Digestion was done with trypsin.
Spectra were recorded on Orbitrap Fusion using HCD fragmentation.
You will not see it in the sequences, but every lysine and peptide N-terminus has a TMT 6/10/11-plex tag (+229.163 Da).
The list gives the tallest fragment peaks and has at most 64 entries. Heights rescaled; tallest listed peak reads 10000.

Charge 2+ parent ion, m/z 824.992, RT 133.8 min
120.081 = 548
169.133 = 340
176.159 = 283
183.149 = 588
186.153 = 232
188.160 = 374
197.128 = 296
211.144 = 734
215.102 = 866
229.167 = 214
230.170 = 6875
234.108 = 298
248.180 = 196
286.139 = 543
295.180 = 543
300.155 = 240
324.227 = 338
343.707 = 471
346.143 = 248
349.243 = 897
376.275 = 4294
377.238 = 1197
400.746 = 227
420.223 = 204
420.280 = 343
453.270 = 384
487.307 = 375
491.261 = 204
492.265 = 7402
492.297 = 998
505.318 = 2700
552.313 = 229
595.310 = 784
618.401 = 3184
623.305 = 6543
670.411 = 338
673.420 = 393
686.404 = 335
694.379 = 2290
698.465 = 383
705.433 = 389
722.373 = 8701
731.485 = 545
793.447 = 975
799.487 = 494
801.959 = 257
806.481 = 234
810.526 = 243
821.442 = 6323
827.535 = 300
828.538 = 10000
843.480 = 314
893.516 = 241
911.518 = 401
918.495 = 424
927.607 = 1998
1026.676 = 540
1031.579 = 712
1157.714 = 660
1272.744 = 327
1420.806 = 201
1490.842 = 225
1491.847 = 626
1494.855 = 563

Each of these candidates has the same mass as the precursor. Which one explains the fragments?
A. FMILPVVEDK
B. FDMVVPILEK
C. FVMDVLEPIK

Pick B, FDMVVPILEK. Number of matched b and y ions: 3 for A, 16 for B and 7 for C.

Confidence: very high
Peak labels: 120.081 = Imm-F, 169.133 = int. VP-CO, 183.149 = int. PI-CO, 197.128 = int. VP, 211.144 = int. PI, 230.170 = tag ion, 324.227 = int. PIL, 346.143 = int. DMV, 349.243 = a1, 376.275 = y1, 377.238 = b1, 453.270 = int. PILE, 487.307 = y2-H2O, 492.265 = b2, 505.318 = y2, 595.310 = a3, 618.401 = y3, 623.305 = b3, 694.379 = a4, 722.373 = b4, 731.485 = y4, 793.447 = a5, 810.526 = y5-H2O, 821.442 = b5, 828.538 = y5, 918.495 = b6, 927.607 = y6, 1026.676 = y7, 1031.579 = b7, 1157.714 = y8, 1272.744 = y9